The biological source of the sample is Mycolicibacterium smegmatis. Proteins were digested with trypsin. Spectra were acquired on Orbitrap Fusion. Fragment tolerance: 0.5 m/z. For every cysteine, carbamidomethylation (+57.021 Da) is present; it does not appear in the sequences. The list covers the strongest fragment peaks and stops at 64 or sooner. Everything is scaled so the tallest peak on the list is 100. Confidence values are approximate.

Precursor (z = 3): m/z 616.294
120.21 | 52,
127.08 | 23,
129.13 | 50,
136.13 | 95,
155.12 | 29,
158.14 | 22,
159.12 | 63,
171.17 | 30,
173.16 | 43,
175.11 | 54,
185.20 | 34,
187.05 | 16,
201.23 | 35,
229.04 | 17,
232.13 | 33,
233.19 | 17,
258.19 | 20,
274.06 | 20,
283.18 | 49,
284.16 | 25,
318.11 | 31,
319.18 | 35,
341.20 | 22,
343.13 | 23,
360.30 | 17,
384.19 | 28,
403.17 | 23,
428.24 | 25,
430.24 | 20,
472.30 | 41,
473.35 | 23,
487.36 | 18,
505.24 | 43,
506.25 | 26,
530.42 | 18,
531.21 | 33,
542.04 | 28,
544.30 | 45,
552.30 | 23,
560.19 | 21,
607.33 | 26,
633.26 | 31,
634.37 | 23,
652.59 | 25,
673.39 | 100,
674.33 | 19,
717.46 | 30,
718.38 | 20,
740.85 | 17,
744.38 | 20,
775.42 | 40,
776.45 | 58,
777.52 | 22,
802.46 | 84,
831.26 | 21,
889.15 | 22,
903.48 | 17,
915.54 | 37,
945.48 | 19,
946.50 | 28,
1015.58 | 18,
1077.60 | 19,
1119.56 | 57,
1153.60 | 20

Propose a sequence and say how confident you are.
FYFVHSYAAQQWSGR, probability 99%

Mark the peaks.
immonium F 120.21, immonium Y 136.13, immonium W 159.12, y1 175.11, y2 232.13, a2 283.18, y3 319.18, a3 430.24, y4 505.24, y5 633.26, y6-NH3 744.38, y8 903.48, b8 1015.58, y10 1153.60

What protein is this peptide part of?
Imidazole glycerol phosphate synthase subunit HisH (hisH, I7FDK3), residues 143 to 157.